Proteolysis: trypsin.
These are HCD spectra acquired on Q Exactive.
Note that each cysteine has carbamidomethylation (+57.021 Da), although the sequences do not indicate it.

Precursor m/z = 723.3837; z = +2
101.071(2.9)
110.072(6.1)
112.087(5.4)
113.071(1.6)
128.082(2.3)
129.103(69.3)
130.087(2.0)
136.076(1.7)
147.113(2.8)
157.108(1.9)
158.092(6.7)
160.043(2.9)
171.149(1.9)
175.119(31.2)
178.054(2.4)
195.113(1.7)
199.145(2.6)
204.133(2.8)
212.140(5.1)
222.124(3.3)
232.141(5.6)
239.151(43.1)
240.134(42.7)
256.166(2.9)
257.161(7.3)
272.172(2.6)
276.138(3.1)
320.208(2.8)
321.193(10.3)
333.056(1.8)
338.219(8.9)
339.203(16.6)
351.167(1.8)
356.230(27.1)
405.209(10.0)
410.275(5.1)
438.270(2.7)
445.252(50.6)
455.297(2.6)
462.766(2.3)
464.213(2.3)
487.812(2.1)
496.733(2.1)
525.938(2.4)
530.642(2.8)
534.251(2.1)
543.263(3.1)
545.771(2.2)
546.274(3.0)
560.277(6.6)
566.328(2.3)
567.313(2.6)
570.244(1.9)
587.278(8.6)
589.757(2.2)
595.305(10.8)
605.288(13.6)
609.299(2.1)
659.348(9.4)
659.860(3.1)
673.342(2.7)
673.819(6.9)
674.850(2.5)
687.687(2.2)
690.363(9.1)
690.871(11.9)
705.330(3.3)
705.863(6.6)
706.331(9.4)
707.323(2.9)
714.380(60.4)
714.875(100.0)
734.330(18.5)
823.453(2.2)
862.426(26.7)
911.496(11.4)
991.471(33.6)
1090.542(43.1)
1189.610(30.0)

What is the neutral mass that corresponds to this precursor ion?
A neutral mass of 1444.753 Da follows from (m/z − 1.00728) × 2.

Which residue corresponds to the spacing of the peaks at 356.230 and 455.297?
Subtraction gives 99.067, which matches the residue mass of valine (V) (99.068).

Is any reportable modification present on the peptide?
The answer is no.

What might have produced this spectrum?
QKVVEKEAETER
Conf.: 99%
Could also be: n/a

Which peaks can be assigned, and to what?
p-NH3++: 714.875
p-H2O++: 714.380
y9+: 1090.542
b2-H2O+: 239.151
b2-NH3+: 240.134
y8+: 991.471
y1+: 175.119
y10+: 1189.610
b3+: 356.230
y7+: 862.426
y6+: 734.330
b3-NH3+: 339.203
y5+: 605.288
y10++: 595.305
y3+: 405.209
y11++: 659.348
b3-H2O+: 338.219
y5-H2O+: 587.278
b2+: 257.161
y1-NH3+: 158.092
immonium R-NH3: 112.087
y9++ isotope: 546.274
a1+: 101.071
b4-NH3+: 438.270
b4+: 455.297
b5-NH3+: 567.313
internal VV: 199.145
b5-H2O+: 566.328
y9++: 545.771
y4+: 534.251
y1-H2O+: 157.108
internal VV-CO: 171.149

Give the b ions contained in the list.
b2, b3 and b4.

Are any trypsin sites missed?
2; cleavage was missed after K2 and K6.